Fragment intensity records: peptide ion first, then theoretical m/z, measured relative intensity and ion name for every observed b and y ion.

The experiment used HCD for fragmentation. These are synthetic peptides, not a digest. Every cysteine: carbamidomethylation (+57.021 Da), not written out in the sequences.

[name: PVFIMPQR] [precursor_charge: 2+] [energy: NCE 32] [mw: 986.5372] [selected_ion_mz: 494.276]
m/e          abundance    ion
--------------------------------------
175.119      0.130        y1
197.128      0.440        b2
344.197      0.180        b3
400.230      0.210        y3
457.281      0.050        b4
531.271      0.260        y4
588.321      0.010        b5
644.355      0.330        y5
791.423      1.000        y6
890.492      0.210        y7

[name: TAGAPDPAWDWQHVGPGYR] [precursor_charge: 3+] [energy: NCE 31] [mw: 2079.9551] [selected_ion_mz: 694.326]
m/e          abundance    ion
--------------------------------------
173.092      0.360        b2
175.119      0.070        y1
230.114      0.910        b3
301.151      0.210        b4
338.182      0.010        y2
393.206      0.020        y7^2+
398.203      0.010        b5
492.257      0.120        y4
549.278      0.490        y5
550.275      0.160        y9^2+
607.789      0.050        y10^2+
648.346      0.190        y6
700.828      0.180        y11^2+
736.347      0.090        y12^2+
784.873      1.000        y13^2+
842.387      0.100        y14^2+
890.913      0.330        y15^2+
913.464      0.120        y8
926.432      0.020        y16^2+
954.942      0.080        y17^2+
1099.543     0.190        y9
1214.570     0.180        y10
1400.649     0.100        y11
1471.687     0.030        y12
1568.739     0.040        y13

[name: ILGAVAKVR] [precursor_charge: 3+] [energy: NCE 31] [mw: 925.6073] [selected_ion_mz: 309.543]
m/e          abundance    ion
--------------------------------------
175.119      0.190        y1
201.645      0.010        y3^2+
227.175      0.020        b2
237.163      0.070        y4^2+
274.187      0.110        y2
286.698      0.230        y5^2+
322.216      0.120        y6^2+
350.727      0.280        y7^2+
402.282      0.290        y3
407.269      0.060        y8^2+
473.319      1.000        y4
572.388      0.360        y5
643.425      0.140        y6
700.446      0.440        y7

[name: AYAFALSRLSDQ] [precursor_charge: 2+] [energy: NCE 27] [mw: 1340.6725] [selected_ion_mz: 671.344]
m/e          abundance    ion
--------------------------------------
147.076      1.000        y1
235.108      0.600        b2
262.103      0.460        y2
306.145      0.480        b3
349.135      0.080        y3
453.213      0.100        b4
462.219      0.040        y4
518.775      0.070        y9^2+
524.250      0.090        b5
554.293      0.030        y10^2+
618.321      0.100        y5
637.334      0.040        b6
705.353      0.480        y6
818.437      0.540        y7
880.468      0.150        b8
889.474      0.650        y8
993.552      0.150        b9
1036.542     0.490        y9
1080.584     0.250        b10
1107.579     0.460        y10

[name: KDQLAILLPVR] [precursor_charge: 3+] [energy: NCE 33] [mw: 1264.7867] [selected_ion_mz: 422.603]
m/e          abundance    ion
--------------------------------------
175.119      0.260        y1
186.124      0.120        y3^2+
242.666      0.020        y4^2+
244.129      0.060        b2
274.187      0.060        y2
278.658      0.010        b5^2+
371.240      1.000        y3
372.188      0.070        b3
484.324      0.410        y4
485.272      0.100        b4
556.309      0.280        b5
597.408      0.360        y5
669.393      0.360        b6
710.492      0.070        y6
782.477      0.120        b7

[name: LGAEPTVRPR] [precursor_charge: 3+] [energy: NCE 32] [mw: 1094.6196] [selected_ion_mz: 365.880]
m/e          abundance    ion
--------------------------------------
171.113      0.110        b2
175.119      0.060        y1
264.174      0.020        y4^2+
272.172      0.100        y2
363.224      0.940        y6^2+
427.746      0.110        y7^2+
463.264      0.150        y8^2+
491.775      1.000        y9^2+
527.341      0.030        y4
628.389      0.050        y5
725.442      0.240        y6

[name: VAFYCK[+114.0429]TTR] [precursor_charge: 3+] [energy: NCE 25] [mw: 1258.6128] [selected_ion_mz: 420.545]
m/e          abundance    ion
--------------------------------------
171.113      0.390        b2
175.119      0.100        y1
276.167      0.140        y2
310.180      0.040        y4^2+
318.181      0.060        b3
377.214      0.350        y3
390.195      0.290        y5^2+
471.727      0.880        y6^2+
481.245      0.010        b4
545.261      1.000        y7^2+
580.779      0.570        y8^2+
619.352      0.390        y4
779.383      0.870        y5
942.446      0.440        y6